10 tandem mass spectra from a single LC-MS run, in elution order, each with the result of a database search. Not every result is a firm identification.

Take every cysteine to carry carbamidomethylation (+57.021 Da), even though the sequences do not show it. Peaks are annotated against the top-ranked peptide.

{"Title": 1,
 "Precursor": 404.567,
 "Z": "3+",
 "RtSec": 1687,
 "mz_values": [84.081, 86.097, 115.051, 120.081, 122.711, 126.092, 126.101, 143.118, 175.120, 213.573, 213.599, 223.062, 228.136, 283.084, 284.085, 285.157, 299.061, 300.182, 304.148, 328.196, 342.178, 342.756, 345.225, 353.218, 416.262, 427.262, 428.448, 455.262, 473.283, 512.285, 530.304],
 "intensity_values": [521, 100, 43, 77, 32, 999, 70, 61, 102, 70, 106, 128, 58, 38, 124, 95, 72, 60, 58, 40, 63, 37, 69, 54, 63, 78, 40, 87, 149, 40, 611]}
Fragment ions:
m/z 86.097: L/I immonium
m/z 126.092: K(ac)-17 immonium
m/z 143.118: K(ac) immonium
m/z 175.120: y1
m/z 228.136: b2
m/z 455.262: b4
m/z 473.283: y4
Possible sequences:
#1 NLINNK[+42.0106]IANR 60%

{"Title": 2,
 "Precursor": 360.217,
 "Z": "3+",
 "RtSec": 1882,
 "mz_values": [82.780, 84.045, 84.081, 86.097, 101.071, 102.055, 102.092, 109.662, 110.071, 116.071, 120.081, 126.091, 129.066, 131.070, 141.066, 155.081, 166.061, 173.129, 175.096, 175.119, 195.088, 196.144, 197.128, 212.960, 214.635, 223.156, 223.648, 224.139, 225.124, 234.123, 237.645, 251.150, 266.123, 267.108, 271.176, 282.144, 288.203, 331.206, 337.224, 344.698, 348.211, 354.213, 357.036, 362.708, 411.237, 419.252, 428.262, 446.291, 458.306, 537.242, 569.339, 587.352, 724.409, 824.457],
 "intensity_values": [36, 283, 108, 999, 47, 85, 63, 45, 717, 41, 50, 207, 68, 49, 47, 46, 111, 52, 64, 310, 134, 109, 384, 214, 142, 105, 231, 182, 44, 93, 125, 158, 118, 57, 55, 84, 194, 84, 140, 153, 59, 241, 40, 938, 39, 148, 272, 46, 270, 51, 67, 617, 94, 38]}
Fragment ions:
m/z 84.045: E-18 immonium
m/z 86.097: L/I immonium
m/z 101.071: Q immonium
m/z 102.055: E immonium
m/z 110.071: H immonium
m/z 175.119: y1
m/z 223.156: LH-28 internal
m/z 224.139: b2-18
m/z 225.124: b2-17
m/z 237.645: b4-18^2
m/z 251.150: LH internal
m/z 271.176: y2-17
m/z 288.203: y2
m/z 337.224: b3-18
m/z 354.213: parent-18^3
m/z 362.708: y6^2
m/z 419.252: y7^2
m/z 569.339: y5-18
m/z 587.352: y5
m/z 724.409: y6
Possible sequences:
#1 LQLHLGEIR 80%
#2 LAGLHDAILR 5%
More than one sequence is compatible with the scan.

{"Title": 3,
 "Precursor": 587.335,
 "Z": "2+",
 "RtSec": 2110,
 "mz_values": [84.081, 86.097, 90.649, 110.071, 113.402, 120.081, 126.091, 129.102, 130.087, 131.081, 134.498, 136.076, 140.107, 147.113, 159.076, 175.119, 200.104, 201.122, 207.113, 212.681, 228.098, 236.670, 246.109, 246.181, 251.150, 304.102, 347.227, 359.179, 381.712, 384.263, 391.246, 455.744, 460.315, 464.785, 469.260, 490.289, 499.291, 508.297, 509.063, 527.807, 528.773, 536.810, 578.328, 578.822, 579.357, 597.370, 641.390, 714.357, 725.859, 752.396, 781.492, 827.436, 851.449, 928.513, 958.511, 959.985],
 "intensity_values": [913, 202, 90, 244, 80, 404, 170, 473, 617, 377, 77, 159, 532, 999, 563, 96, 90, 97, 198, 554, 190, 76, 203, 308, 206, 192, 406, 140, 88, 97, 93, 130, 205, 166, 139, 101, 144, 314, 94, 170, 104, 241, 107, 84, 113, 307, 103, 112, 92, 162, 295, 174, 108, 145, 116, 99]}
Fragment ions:
m/z 84.081: K-17 immonium
m/z 86.097: L/I immonium
m/z 110.071: H immonium
m/z 120.081: F immonium
m/z 129.102: y1-18
m/z 130.087: y1-17
m/z 131.081: a2
m/z 147.113: y1
m/z 159.076: b2
m/z 201.122: TV internal
m/z 228.098: b3-18
m/z 246.109: b3
m/z 246.181: y2
m/z 251.150: HL internal
m/z 347.227: y3
m/z 391.246: y6^2
m/z 455.744: b8-18^2
m/z 460.315: y4
m/z 464.785: y7^2
m/z 499.291: y8-18^2
m/z 508.297: y8^2
m/z 527.807: y9-18^2
m/z 536.810: y9^2
m/z 578.328: parent-18^2
m/z 578.822: parent-17^2
m/z 579.357: y5-18
m/z 597.370: y5
m/z 714.357: b6
m/z 781.492: y6
m/z 827.436: b7
Possible sequences:
#1 TGSFK[+56.0262]HLTVK 90%
Cleavages seen: 9 of 9

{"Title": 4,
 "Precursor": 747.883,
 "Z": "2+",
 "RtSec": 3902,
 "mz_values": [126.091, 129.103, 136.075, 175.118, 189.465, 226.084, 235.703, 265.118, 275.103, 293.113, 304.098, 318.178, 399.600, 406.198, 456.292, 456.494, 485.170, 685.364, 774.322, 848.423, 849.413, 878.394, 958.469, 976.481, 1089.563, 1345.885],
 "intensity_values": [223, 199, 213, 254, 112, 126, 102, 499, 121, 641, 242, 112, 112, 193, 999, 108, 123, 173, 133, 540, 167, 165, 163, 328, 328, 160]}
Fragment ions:
m/z 136.075: Y immonium
m/z 175.118: y1
m/z 265.118: a2
m/z 275.103: b2-18
m/z 293.113: b2
m/z 406.198: b3
m/z 456.292: y3
m/z 685.364: y5
m/z 848.423: y6
m/z 958.469: y7-18
m/z 976.481: y7
m/z 1089.563: y8
Possible sequences:
#1 EYLLQYNDPK[+56.0262]R 90%
Cleavages seen: 7 of 10; Protein: NADH dehydrogenase [ubiquinone] 1 beta subcomplex subunit 4 (Ndufb4, Q9CQC7); Location: 46-56; Protein's organism: Mus musculus

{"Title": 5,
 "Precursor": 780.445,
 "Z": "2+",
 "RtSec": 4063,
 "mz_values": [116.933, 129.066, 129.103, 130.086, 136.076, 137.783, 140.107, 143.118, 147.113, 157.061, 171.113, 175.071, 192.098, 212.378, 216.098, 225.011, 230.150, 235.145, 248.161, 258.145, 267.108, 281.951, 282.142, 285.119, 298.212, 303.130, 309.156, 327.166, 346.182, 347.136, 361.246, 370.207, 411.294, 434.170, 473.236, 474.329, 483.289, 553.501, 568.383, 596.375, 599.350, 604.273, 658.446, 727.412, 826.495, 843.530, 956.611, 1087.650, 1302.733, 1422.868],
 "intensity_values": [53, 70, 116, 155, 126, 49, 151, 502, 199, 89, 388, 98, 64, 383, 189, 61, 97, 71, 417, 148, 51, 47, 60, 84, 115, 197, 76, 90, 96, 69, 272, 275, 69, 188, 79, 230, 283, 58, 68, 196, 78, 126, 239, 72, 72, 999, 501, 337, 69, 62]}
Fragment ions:
m/z 129.103: y1-18
m/z 130.086: y1-17
m/z 143.118: a2
m/z 147.113: y1
m/z 157.061: SS-18 internal
m/z 171.113: b2
m/z 175.071: SS internal
m/z 216.098: SQ internal
m/z 230.150: a3
m/z 248.161: y2
m/z 258.145: b3
m/z 285.119: SSQ-18 internal
m/z 298.212: K[+56.0262]L internal
m/z 303.130: SSQ internal
m/z 327.166: b4-18
m/z 347.136: SQM internal
m/z 361.246: y3
m/z 370.207: GQK[+56.0262] internal
m/z 411.294: K[+56.0262]LI internal
m/z 434.170: SSQM internal
m/z 473.236: b5
m/z 474.329: y4
m/z 483.289: IGQK[+56.0262] internal
m/z 599.350: y10-18^2
m/z 604.273: b6
m/z 658.446: y5
m/z 826.495: y7-17
m/z 843.530: y7
m/z 956.611: y8
m/z 1087.650: y9
m/z 1302.733: y11
Possible sequences:
#1 AVSSQMIGQK[+56.0262]LITK 90%
Cleavages seen: 10 of 13; Protein: Succinate--CoA ligase [ADP-forming] subunit beta, mitochondrial (Sucla2, Q9Z2I9); Location: 130-143; Protein's organism: Mus musculus

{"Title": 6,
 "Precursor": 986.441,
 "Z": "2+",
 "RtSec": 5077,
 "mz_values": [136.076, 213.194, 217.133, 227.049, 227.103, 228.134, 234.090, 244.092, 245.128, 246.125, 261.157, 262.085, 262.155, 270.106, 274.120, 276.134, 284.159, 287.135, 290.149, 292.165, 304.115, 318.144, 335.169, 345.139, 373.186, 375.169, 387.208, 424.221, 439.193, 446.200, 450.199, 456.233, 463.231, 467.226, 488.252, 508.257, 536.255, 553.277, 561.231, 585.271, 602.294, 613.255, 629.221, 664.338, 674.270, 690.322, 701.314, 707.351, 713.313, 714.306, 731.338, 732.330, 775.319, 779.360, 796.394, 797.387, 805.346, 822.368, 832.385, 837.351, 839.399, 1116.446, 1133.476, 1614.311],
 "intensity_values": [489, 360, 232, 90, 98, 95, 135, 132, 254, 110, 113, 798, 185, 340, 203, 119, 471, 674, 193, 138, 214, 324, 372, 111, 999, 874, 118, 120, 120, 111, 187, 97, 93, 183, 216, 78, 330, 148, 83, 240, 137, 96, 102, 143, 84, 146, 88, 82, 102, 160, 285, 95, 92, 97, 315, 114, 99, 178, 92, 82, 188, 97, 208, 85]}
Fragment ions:
m/z 136.076: Y immonium
m/z 234.090: a2
m/z 262.085: b2
m/z 345.139: NET internal
m/z 373.186: PFQ internal
m/z 375.169: b3
m/z 387.208: CLL internal
m/z 439.193: FQY internal
m/z 488.252: b4
m/z 585.271: b5-17
m/z 602.294: b5
m/z 714.306: b6-17
m/z 731.338: b6
m/z 822.368: y6-17
m/z 832.385: b7
m/z 839.399: y6
m/z 1116.446: b10-17
m/z 1133.476: b10
Possible sequences:
#1 TCLLNETGDEPFQYK[+42.0106]N[+0.9840] 35%
#2 TCLLNETGDEPFQ[+0.9840]YK[+42.0106]N 30%

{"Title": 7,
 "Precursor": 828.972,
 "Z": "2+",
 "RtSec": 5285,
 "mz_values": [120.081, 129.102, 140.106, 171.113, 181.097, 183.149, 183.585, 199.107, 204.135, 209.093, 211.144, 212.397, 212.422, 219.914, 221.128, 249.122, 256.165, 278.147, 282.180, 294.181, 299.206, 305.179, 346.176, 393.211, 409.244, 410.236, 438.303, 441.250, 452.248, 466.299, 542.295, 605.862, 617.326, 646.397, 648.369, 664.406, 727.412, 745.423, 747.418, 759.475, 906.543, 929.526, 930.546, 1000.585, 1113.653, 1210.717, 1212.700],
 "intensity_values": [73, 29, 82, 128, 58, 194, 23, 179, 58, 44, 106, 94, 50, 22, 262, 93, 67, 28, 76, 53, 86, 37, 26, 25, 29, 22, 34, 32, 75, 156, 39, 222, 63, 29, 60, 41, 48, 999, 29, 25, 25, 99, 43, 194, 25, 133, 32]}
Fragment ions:
m/z 120.081: F immonium
m/z 129.102: y1-18
m/z 171.113: PT-28 internal
m/z 181.097: PT-18 internal
m/z 183.149: PI-28 internal
m/z 199.107: PT internal
m/z 204.135: y2
m/z 211.144: PI internal
m/z 221.128: a2
m/z 249.122: b2
m/z 256.165: AK[+56.0262] internal
m/z 282.180: K[+56.0262]P internal
m/z 294.181: PPV internal
m/z 305.179: y3
m/z 346.176: b3
m/z 409.244: PTPI internal
m/z 441.250: PPVF internal
m/z 452.248: y4
m/z 466.299: PIAK[+56.0262] internal
m/z 542.295: PPVFT internal
m/z 605.862: y11^2
m/z 648.369: y6
m/z 664.406: PTPIAK[+56.0262] internal
m/z 727.412: b13^2
m/z 745.423: y7
m/z 747.418: b14-17^2
m/z 1000.585: y9
m/z 1113.653: y10
m/z 1210.717: y11
Possible sequences:
#1 TFPTPIAK[+56.0262]PPVFTGK 90%
Cleavages seen: 10 of 14; Protein: Lipoamide acyltransferase component of branched-chain alpha-keto acid dehydrogenase complex, mitochondrial (Dbt, P53395); Location: 236-250; Protein's organism: Mus musculus

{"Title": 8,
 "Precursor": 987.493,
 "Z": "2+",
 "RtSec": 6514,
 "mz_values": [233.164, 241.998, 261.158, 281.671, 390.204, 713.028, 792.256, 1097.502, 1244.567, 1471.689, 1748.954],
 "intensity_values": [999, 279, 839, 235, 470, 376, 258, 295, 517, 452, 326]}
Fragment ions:
m/z 233.164: a2
m/z 261.158: b2
m/z 390.204: b3
m/z 1097.502: y10
m/z 1244.567: y11
m/z 1471.689: y13
Possible sequences:
#1 FLEIGK[+42.0106]FDLSNNHPLGM 90%
Cleavages seen: 5 of 16; Protein: Fatty acid synthase (Fasn, P19096); Location: 1759-1775; Protein's organism: Mus musculus; Termini: one end was not made by the enzyme

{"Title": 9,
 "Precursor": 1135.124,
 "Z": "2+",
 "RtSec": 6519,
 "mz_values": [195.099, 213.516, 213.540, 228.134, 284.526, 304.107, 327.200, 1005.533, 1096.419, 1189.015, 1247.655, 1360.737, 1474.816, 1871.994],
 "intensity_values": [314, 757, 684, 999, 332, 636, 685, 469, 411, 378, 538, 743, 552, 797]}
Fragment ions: none made
Possible sequences: none found

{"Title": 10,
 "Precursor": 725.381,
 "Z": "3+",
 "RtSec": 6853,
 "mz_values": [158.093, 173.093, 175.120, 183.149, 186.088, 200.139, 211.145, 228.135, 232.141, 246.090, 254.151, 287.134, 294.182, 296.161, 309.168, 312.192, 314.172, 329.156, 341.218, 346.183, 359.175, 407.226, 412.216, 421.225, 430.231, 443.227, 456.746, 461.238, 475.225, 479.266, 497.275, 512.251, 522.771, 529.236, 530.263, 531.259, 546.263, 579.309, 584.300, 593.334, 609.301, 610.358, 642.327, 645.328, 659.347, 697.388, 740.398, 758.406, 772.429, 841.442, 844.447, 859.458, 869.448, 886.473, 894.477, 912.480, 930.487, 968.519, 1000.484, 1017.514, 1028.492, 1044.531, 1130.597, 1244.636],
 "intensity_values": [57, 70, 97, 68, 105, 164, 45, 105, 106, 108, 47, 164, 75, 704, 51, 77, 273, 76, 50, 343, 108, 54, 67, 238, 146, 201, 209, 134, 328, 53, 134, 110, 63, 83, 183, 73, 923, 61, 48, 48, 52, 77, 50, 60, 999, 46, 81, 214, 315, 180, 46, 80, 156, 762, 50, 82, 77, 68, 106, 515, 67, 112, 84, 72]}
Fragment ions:
m/z 158.093: y1-17
m/z 173.093: TA internal
m/z 175.120: y1
m/z 183.149: PL-28 internal
m/z 186.088: AN internal
m/z 200.139: NL-28 internal
m/z 211.145: PL internal
m/z 228.135: NL internal
m/z 232.141: y2
m/z 246.090: MN internal
m/z 287.134: TAN internal
m/z 294.182: PLT-18 internal
m/z 296.161: b2-18
m/z 312.192: PLT internal
m/z 314.172: b2
m/z 329.156: y3-17
m/z 341.218: NLL internal
m/z 346.183: y3
m/z 359.175: NLM internal
m/z 421.225: b7-18^2
m/z 430.231: b7^2
m/z 443.227: b3-18
m/z 456.746: b8-18^2
m/z 461.238: b3
m/z 475.225: y4
m/z 522.771: b9^2
m/z 529.236: y5-17
m/z 530.263: b4-18
m/z 546.263: y5
m/z 579.309: b10^2
m/z 610.358: PLTANL internal
m/z 642.327: y6-17
m/z 645.328: b5
m/z 659.347: y6
m/z 740.398: b6-18
m/z 758.406: b6
m/z 772.429: y7
m/z 841.442: b7-18
m/z 859.458: b7
m/z 869.448: y8-17
m/z 886.473: y8
m/z 912.480: b8-18
m/z 930.487: b8
m/z 1000.484: y9-17
m/z 1017.514: y9
m/z 1044.531: b9
m/z 1130.597: y10
m/z 1244.636: y11
Possible sequences:
#1 EK[+56.0262]FSPLTANLMNLLAENGR 75%

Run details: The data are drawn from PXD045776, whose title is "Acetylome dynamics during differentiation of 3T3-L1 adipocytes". Biological source: Mus musculus. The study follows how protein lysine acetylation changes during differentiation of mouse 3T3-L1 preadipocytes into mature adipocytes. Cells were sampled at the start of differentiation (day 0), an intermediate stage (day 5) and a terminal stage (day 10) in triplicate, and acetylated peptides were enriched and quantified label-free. The sample: strain: 3T3-L1; material: differentiating adipocyte cells; extract: acetyl-lysine peptide immunoaffinity enrichment. The digestion used trypsin. Instrument used: Q Exactive HF.